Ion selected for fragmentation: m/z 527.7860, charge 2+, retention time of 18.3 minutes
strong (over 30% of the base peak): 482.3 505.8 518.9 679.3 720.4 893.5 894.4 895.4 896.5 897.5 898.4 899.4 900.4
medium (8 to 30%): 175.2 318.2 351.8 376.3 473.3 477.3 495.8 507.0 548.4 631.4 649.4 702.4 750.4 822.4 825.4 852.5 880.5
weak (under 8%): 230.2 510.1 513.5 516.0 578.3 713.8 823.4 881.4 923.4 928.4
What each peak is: 175.2 = y1, 578.3 = y5, 679.3 = y6, 376.3 = b1, 477.3 = b2, 548.4 = b3, 649.4 = b4, 720.4 = b5, 880.5 = b6, 318.2 = y2-NH3, 631.4 = b4-H2O, 702.4 = b5-H2O, 852.5 = a6, 518.9 = parent-H2O++, 881.4 = b6 iso1
Rank 1: [+304.2071]-ATATAC[+57.0215]R [almost certain, 99%]
Mods: a TMTpro tag on the N-terminus and carbamidomethylation on C6 | Precursor mass error: +1.2 ppm | Intensity explained: 28% | Cleavages seen: 6 of 6 | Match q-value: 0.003 | From protein: Heparan sulfate proteoglycan 2 (Hspg2, F1LTJ5) | Neutral mass: 1053.557 Da | Residues the ladder does not order: none

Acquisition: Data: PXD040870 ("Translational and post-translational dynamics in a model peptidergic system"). Organism(s): Rattus norvegicus. Recorded for this sample: strain: Sprague Dawley; material: supraoptic nucleus (neuronal cell bodies); group: treatments mixed within TMT plex: control and 48 h water deprivation; fraction: 13. The peptides result from digestion with trypsin. Instrument: Orbitrap Fusion Lumos; fragmentation: CID. MS2 resolution: low (0.5 m/z tolerance).